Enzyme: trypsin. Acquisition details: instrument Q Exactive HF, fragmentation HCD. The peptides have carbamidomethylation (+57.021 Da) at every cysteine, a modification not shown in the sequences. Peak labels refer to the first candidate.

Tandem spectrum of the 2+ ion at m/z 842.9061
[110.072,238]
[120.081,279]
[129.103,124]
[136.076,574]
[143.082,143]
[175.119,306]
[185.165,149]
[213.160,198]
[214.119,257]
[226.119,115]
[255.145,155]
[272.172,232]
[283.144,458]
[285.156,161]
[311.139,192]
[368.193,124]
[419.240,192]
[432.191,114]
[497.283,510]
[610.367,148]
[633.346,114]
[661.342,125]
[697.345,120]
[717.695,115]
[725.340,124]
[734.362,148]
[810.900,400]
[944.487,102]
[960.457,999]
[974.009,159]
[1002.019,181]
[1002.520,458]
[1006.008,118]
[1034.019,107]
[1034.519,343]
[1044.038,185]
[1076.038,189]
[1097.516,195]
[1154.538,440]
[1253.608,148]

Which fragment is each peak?
mz,ion
110.072,Imm-H
120.081,Imm-F
143.082,b2
175.119,y1
214.119,b3
255.145,y2-NH3
272.172,y2
285.156,b4
368.193,b5-CH4SO
419.240,y3
432.191,b5
661.342,b8-CH4SO
697.345,a8
725.340,b8
734.362,y5
810.900,prec-CH4SO++
960.457,y7
1097.516,y8
1154.538,y9
1253.608,y10

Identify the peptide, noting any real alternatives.
AAAAM[Oxidation]VGHPEWEFPR
Confidence: 99%
Other possibilities: n/a